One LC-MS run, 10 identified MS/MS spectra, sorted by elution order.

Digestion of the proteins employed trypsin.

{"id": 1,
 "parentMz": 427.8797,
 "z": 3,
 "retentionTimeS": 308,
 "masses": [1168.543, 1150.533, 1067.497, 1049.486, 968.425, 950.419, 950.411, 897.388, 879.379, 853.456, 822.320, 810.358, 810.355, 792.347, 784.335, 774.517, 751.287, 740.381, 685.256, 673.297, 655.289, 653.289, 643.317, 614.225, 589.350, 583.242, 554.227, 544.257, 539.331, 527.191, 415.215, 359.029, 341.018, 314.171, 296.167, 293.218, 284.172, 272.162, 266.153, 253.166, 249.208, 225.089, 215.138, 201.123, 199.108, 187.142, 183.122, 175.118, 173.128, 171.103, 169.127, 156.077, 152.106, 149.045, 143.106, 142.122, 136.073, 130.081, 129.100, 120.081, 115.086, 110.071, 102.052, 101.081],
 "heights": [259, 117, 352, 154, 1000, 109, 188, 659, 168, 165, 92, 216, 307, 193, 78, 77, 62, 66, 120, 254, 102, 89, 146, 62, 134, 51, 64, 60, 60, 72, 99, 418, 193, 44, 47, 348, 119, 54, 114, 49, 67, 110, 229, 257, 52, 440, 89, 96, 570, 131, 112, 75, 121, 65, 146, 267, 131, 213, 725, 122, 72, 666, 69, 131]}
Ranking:
- LTVASHEEMHK (0.99)
Calculated monoisotopic mass: 1280.6183 Da | Residues whose order the peaks leave open: H10-K11
What each peak is:
  110.071 Imm-H
  173.128 int. TV-CO
  187.142 a2
  201.123 int. TV
  215.138 b2
  272.162 int. TVA
  284.172 y2
  296.167 b6-H2O++
  415.215 y3
  527.191 int. HEEM
  544.257 y4
  655.289 y5-H2O
  673.297 y5
  792.347 y6-H2O
  810.355 y6
  879.379 y7-H2O
  897.388 y7
  950.419 y8-H2O
  968.425 y8
  1049.486 y9-H2O
  1067.497 y9
  1150.533 y10-H2O
  1168.543 y10

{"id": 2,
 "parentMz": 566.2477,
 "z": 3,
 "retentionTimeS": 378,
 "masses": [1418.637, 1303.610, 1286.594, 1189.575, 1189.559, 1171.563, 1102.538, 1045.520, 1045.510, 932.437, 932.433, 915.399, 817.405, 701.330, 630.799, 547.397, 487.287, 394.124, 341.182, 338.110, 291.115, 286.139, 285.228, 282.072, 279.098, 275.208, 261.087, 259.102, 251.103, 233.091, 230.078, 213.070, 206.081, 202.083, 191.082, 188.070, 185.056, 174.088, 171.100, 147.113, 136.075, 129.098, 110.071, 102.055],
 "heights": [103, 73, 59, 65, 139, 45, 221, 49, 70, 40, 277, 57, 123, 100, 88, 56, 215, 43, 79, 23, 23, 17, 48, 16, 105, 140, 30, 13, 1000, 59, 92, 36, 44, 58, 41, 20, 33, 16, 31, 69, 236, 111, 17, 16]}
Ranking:
- DYDNSGLDDNTPDKK (0.99)
Calculated monoisotopic mass: 1695.7224 Da | Residues whose order the peaks leave open: D1-Y2, D9-T11, P12-D13
What each peak is:
  136.075 Imm-Y
  147.113 y1
  174.088 int. NS-CO
  202.083 int. NS
  230.078 int. DN
  251.103 a2
  259.102 int. NSG
  261.087 b2-H2O
  275.208 y2
  279.098 b2
  286.139 int. GLD
  341.182 int. PDK
  394.124 b3
  487.287 y4
  817.405 y7
  915.399 y8-NH3
  932.433 y8
  1045.520 y9
  1102.538 y10
  1171.563 y11-H2O
  1189.575 y11
  1286.594 y12-NH3
  1303.610 y12
  1418.637 y13

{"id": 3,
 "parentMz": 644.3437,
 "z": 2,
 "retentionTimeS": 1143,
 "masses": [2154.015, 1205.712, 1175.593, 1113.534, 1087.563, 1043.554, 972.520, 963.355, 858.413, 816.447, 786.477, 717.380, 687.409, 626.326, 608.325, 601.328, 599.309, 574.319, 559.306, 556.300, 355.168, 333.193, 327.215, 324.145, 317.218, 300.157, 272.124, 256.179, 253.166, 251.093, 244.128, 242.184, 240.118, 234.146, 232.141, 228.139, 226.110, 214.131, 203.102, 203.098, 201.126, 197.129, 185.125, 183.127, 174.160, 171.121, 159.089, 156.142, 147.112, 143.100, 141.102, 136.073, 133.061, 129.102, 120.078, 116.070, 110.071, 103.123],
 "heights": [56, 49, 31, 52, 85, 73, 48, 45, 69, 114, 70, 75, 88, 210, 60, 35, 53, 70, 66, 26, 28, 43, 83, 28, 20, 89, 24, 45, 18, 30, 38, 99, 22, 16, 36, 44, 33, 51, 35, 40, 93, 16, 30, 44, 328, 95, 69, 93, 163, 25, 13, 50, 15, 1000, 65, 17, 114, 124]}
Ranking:
- TVDGVVASPDLSK (0.90)
Calculated monoisotopic mass: 1286.6718 Da | Residues whose order the peaks leave open: T1-V2, G4-V5, A7-S8, P9-L11
What each peak is:
  129.102 y1-H2O
  147.112 y1
  201.126 b2
  234.146 y2
  559.306 y5
  717.380 y7
  816.447 y8
  972.520 y10
  1087.563 y11

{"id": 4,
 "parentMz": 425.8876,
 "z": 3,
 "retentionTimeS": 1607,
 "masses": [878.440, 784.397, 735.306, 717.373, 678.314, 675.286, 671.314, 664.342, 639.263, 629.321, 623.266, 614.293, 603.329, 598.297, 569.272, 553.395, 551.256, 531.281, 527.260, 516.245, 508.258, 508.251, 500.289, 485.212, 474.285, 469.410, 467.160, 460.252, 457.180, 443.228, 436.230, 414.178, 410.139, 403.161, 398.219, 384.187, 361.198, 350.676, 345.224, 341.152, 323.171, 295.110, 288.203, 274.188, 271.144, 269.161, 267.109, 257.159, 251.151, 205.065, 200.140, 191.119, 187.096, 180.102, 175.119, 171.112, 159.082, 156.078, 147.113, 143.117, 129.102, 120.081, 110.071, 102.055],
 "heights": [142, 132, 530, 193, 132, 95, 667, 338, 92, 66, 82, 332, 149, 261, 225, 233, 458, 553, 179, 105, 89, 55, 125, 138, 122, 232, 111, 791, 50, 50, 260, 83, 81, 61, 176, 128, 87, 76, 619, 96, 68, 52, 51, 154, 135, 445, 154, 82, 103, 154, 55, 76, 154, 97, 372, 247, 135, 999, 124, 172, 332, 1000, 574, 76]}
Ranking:
- LFHEAFADAVR (0.99)
Calculated monoisotopic mass: 1274.6408 Da | Residues whose order the peaks leave open: L1-F2, F6-A7
What each peak is:
  102.055 Imm-E
  110.071 Imm-H
  120.081 Imm-F
  175.119 y1
  257.159 y2-NH3
  274.188 y2
  345.224 y3
  398.219 b3
  414.178 int. FHE
  443.228 y4-NH3
  460.252 y4
  485.212 int. FHEA
  508.251 y9++
  527.260 b4
  598.297 b5
  878.440 y8

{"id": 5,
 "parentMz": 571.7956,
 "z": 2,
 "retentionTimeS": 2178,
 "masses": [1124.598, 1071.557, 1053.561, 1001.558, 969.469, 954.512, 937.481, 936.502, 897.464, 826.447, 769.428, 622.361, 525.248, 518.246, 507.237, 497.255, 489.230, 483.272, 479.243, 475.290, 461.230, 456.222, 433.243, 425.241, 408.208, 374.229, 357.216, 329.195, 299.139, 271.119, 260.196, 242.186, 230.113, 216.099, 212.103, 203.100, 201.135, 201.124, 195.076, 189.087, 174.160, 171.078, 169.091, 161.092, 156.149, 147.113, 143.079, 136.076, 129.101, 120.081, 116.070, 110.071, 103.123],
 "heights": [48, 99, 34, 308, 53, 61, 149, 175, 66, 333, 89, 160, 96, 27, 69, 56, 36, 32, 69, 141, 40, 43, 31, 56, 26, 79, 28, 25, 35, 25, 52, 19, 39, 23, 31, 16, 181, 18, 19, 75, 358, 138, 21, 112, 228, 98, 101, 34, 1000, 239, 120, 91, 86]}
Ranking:
- STQGFFTNLK (0.99)
Calculated monoisotopic mass: 1141.5768 Da | Residues whose order the peaks leave open: S1-T2, T7-N8
What each peak is:
  120.081 Imm-F
  129.101 y1-H2O
  147.113 y1
  161.092 a2
  171.078 b2-H2O
  189.087 b2
  242.186 y2-H2O
  260.196 y2
  299.139 b3-H2O
  357.216 y3-NH3
  475.290 y4
  622.361 y5
  769.428 y6
  826.447 y7
  936.502 y8-H2O
  937.481 y8-NH3
  954.512 y8

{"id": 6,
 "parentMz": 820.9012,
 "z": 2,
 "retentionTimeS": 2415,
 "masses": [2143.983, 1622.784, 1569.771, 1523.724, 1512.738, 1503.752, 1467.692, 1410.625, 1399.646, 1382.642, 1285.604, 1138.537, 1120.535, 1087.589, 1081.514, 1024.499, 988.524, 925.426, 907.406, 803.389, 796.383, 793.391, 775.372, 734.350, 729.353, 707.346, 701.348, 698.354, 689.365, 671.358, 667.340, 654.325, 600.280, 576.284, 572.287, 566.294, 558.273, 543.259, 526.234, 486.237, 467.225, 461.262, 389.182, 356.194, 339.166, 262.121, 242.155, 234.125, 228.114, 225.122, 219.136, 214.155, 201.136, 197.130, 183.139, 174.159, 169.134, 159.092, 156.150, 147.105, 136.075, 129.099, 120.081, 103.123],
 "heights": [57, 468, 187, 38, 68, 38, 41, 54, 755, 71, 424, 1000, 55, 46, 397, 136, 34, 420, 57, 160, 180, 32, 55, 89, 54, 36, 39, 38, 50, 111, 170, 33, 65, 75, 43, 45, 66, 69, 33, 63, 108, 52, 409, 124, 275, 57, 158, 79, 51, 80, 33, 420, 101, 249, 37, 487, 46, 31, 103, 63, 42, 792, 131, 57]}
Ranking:
- QINFGGVEETVYER (0.99)
Calculated monoisotopic mass: 1639.7842 Da | Residues whose order the peaks leave open: Y12-R14
What each peak is:
  120.081 Imm-F
  136.075 Imm-Y
  214.155 a2
  225.122 b2-NH3
  234.125 int. NF-CO
  262.121 int. NF
  339.166 b3-NH3
  356.194 b3
  467.225 y3
  486.237 b4-NH3
  543.259 b5-NH3
  566.294 y4
  600.280 b6-NH3
  667.340 y5
  698.354 b7-H2O
  796.383 y6
  907.406 y7-H2O
  925.426 y7
  1024.499 y8
  1081.514 y9
  1120.535 y10-H2O
  1138.537 y10
  1285.604 y11
  1399.646 y12
  1512.738 y13

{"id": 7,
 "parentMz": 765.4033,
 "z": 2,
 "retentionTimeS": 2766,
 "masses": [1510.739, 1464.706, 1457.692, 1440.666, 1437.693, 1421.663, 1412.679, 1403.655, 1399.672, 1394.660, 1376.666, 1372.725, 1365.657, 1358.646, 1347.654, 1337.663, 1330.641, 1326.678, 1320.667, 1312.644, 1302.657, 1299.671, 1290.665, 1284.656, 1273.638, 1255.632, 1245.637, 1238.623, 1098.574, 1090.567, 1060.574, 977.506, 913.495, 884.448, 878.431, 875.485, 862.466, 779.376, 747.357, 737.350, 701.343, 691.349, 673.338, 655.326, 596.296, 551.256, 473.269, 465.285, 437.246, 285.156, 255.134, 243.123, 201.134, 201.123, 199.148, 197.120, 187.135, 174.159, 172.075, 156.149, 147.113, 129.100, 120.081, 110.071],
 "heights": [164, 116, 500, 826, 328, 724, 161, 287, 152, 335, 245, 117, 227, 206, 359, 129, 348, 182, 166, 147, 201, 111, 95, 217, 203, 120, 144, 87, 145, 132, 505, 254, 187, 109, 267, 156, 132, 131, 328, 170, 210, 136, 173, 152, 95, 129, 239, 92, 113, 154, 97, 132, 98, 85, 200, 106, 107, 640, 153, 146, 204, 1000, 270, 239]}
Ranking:
- NGIFTLLATEHDAK (0.98)
Calculated monoisotopic mass: 1528.7886 Da | Residues whose order the peaks leave open: N1-G2, T5-L6, L7-E10, H11-D12
What each peak is:
  110.071 Imm-H
  120.081 Imm-F
  147.113 y1
  172.075 b2
  201.123 y2-NH3
  285.156 b3
  884.448 y8
  1060.574 b10
  1098.574 y10
  1245.637 y11
  1284.656 a12
  1312.644 b12
  1365.657 b13-H2O

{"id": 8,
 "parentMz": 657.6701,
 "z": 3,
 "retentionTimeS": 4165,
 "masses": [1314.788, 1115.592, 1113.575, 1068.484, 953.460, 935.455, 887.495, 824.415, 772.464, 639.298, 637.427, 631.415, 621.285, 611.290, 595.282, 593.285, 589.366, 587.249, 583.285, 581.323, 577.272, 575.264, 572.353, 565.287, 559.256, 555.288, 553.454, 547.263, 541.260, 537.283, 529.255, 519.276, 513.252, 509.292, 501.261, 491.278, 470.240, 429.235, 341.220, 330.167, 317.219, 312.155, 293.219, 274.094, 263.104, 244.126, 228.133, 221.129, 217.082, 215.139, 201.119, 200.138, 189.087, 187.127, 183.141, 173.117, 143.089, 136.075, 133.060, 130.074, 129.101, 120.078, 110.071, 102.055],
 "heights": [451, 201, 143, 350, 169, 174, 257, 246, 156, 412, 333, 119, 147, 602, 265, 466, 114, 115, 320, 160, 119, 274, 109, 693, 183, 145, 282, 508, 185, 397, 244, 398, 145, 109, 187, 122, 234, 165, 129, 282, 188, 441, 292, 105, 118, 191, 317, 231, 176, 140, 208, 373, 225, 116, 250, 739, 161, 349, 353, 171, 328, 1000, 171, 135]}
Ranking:
- DTLVLLTFDENETYGIK (0.99)
Calculated monoisotopic mass: 1969.9884 Da | Residues whose order the peaks leave open: D1-T2, L5-F8, N11-Y14, G15-K17
What each peak is:
  102.055 Imm-E
  120.078 Imm-F
  129.101 y1-H2O
  136.075 Imm-Y
  189.087 a2
  217.082 b2
  312.155 b3-H2O
  317.219 y3
  330.167 b3
  429.235 b4
  824.415 y7
  935.455 y8-H2O
  953.460 y8
  1068.484 y9

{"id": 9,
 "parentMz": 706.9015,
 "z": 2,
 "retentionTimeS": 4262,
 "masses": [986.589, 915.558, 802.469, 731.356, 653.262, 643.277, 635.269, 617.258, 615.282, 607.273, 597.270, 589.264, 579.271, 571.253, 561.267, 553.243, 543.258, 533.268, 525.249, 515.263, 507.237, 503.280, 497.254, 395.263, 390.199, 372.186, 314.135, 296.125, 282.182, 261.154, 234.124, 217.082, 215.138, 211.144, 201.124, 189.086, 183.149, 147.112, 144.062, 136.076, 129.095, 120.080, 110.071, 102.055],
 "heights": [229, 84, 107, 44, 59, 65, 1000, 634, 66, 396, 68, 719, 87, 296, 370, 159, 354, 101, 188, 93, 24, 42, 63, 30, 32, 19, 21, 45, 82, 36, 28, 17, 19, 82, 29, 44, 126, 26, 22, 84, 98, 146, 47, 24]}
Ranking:
- DTPIALVSILENK (0.90)
Calculated monoisotopic mass: 1411.7922 Da | Residues whose order the peaks leave open: D1-T2, V7-I9
What each peak is:
  102.055 Imm-E
  147.112 y1
  189.086 a2
  217.082 b2
  261.154 y2
  296.125 b3-H2O
  314.135 b3
  372.186 y3-H2O
  390.199 y3
  503.280 y4
  802.469 y7
  915.558 y8
  986.589 y9

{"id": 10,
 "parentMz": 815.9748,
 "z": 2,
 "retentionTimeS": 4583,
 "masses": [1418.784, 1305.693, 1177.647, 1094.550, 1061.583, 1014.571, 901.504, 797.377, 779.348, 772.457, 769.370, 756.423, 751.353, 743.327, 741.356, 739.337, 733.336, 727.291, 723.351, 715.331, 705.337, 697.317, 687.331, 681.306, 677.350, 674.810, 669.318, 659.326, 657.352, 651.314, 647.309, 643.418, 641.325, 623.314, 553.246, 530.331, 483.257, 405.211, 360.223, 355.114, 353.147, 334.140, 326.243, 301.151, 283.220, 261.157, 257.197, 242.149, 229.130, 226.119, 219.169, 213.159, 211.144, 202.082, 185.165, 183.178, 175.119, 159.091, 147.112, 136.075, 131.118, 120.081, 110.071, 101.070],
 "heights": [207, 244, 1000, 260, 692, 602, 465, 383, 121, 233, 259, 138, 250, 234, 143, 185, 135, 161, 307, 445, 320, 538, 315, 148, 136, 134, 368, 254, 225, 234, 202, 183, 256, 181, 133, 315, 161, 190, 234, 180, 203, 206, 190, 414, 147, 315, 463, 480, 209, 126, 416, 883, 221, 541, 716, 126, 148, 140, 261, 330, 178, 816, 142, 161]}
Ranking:
- LVLQYLEELGIVNK (0.99)
Calculated monoisotopic mass: 1629.9342 Da | Residues whose order the peaks leave open: L1-V2, G10-I11
What each peak is:
  101.070 Imm-Q
  136.075 Imm-Y
  147.112 y1
  185.165 a2
  213.159 b2
  261.157 y2
  326.243 b3
  360.223 y3
  405.211 int. LQY
  530.331 y5
  643.418 y6
  772.457 y7
  901.504 y8
  1014.571 y9
  1177.647 y10
  1305.693 y11
  1418.784 y12